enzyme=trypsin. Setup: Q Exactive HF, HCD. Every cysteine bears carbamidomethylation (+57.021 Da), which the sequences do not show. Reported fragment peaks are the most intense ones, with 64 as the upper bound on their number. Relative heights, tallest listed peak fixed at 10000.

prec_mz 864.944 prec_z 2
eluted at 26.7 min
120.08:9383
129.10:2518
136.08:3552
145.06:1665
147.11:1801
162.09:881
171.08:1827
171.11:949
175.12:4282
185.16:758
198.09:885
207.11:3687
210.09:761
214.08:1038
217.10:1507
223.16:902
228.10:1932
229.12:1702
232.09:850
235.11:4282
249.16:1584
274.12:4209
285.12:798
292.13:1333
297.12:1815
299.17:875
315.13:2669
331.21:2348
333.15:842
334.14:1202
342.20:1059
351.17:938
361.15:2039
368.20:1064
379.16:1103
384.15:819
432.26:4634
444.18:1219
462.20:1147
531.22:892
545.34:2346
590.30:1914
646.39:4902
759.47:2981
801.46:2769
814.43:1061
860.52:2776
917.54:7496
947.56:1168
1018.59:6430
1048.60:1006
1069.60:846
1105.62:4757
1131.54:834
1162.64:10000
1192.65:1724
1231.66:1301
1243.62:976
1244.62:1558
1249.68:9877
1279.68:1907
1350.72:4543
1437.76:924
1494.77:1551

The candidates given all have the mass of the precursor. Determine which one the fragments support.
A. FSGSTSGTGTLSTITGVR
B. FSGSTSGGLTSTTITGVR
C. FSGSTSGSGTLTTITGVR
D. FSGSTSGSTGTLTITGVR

It's D: FSGSTSGSTGTLTITGVR. b and y ions that find a matching peak: 15 for A, 15 for B, 16 for C and 18 for D.

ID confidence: very strong, 99%
Annotated peaks: imm. F = 120.08; int SG = 145.06; y1 = 175.12; a2 = 207.11; b2-18 = 217.10; b2 = 235.11; b3-18 = 274.12; b3 = 292.13; y3 = 331.21; a4 = 351.17; b4-18 = 361.15; b4 = 379.16; y4 = 432.26; b5-18 = 462.20; y5 = 545.34; y6 = 646.39; y7 = 759.47; y8 = 860.52; y9 = 917.54; y10 = 1018.59; y11 = 1105.62; y12 = 1162.64; y13-18 = 1231.66; y13 = 1249.68; y14 = 1350.72; y15 = 1437.76; y16 = 1494.77